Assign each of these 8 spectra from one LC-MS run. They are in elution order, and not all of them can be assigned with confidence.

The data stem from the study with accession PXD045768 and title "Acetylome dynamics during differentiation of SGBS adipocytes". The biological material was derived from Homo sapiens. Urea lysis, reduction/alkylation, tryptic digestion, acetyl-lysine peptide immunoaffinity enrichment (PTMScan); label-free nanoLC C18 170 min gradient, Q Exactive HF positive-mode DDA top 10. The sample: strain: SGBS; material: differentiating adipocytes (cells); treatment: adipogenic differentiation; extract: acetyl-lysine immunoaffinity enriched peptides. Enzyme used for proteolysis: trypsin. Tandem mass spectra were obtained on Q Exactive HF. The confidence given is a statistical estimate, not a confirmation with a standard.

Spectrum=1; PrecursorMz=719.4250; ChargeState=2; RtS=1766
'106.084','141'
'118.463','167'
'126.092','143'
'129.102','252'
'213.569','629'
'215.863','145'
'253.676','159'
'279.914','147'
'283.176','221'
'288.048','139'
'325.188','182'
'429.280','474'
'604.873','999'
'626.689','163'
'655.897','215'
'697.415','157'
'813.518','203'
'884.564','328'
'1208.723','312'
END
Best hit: GATPGK(+42.01)ALVATPGKK
Assignment confidence: 0.90
Next best: none
Molecular formula: C64H112N18O19
Peak labels:
126.092: imm. K(ac)-NH3
129.102: y1-H2O
283.176: int PGK
325.188: int PGK(+42.01)
429.280: y4
604.873: y12++
813.518: y8
884.564: y9
1208.723: y12

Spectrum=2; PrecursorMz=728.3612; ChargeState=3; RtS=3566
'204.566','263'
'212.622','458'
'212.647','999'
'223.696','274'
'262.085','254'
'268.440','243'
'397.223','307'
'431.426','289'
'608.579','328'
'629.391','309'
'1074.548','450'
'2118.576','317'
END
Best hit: TC(+57.02)TTVAFTQVNSEDK(+42.01)GALAK
Assignment confidence: 0.55
Next best: TC(+57.02)TTVAFTQVNSEDKGALAK(+42.01) (confidence 0.05)
The doubt is over which residue is modified.
Peak labels (first sequence):
262.085: b2
629.391: y6
1074.548: y10

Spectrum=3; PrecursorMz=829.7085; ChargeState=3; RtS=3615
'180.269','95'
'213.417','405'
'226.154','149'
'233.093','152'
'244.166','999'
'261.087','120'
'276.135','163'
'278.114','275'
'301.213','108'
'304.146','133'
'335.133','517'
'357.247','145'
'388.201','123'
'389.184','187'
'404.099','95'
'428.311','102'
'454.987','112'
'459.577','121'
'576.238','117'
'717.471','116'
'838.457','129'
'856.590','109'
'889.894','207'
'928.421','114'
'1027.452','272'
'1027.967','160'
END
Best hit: YNGVFQEC(+57.02)C(+57.02)QAEDKGAC(+57.02)LLPK
Assignment confidence: 0.90
Next best: none
Molecular formula: C105H163N29O35S3
Peak labels:
226.154: y2-H2O
244.166: y2
261.087: b2-NH3
276.135: int FQ
278.114: b2
335.133: b3
357.247: y3
889.894: y15++
1027.452: y17++

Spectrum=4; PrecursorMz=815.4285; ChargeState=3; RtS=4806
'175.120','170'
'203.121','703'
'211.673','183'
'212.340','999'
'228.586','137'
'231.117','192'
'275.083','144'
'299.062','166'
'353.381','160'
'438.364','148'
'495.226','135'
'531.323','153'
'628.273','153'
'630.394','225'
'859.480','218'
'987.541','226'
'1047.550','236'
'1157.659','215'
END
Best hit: MVNSNLASVEELK(+42.01)EIDVEVRK
Assignment confidence: 0.90
Next best: none
Molecular formula: C104H178N28O37S
Peak labels:
203.121: a2
231.117: b2
531.323: y4
630.394: y5
987.541: y8
1157.659: y9

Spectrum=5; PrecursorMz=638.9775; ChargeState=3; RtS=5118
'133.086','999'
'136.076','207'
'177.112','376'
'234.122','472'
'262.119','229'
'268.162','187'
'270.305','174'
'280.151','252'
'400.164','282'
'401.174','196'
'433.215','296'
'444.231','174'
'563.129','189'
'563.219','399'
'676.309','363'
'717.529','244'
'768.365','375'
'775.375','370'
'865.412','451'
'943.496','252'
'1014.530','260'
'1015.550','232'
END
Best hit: DFHYIVFGAPGTYNWK
Assignment confidence: 0.90
Next best: none
Molecular formula: C94H123N21O23
Peak labels:
136.076: imm. Y
400.164: b3
433.215: y7++
563.219: b4
676.309: b5
768.365: y6
775.375: b6
865.412: y7

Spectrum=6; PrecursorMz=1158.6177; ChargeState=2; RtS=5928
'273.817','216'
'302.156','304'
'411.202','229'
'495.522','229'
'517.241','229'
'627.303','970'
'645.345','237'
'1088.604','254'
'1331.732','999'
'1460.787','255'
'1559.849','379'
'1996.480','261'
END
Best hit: MGLVDQLVEPLGPGLK(+42.01)PPEER
Assignment confidence: 0.90
Next best: none
Molecular formula: C103H170N26O32S
Peak labels:
302.156: b3
627.303: y5
1331.732: y12
1460.787: y13
1559.849: y14

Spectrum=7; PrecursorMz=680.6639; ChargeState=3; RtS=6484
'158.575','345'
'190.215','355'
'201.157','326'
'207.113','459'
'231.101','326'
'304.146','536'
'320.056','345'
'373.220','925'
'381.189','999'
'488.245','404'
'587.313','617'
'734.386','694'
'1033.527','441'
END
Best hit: SFNDDAMLIEK(+42.01)FVDTPR
Assignment confidence: 0.90
Next best: none
Molecular formula: C90H138N22O30S
Peak labels:
207.113: a2
373.220: y3
488.245: y4
587.313: y5
734.386: y6
1033.527: y8

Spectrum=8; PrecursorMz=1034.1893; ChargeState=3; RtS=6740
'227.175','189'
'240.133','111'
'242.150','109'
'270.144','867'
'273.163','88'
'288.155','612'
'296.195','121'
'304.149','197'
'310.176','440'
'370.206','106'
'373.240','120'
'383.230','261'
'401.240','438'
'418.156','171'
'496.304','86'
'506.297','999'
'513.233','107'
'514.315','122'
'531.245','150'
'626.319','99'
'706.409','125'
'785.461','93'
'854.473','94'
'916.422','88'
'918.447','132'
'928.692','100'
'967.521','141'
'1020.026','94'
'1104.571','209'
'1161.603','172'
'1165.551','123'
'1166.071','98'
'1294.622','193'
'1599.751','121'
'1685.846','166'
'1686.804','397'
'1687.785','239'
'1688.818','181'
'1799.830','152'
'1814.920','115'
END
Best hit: SSILLGSISGGTDIISC(+57.02)FMGHNFSLPVYK
Assignment confidence: 0.90
Next best: none
Molecular formula: C139H218N34O42S2
Peak labels:
227.175: int IL
270.144: b3-H2O
288.155: b3
310.176: y2
383.230: b4-H2O
401.240: b4
496.304: b5-H2O
506.297: y4
514.315: b5
706.409: y6
967.521: y8
1104.571: y9
1161.603: y10
1165.551: y21++
1599.751: y13
1686.804: y14
1799.830: y15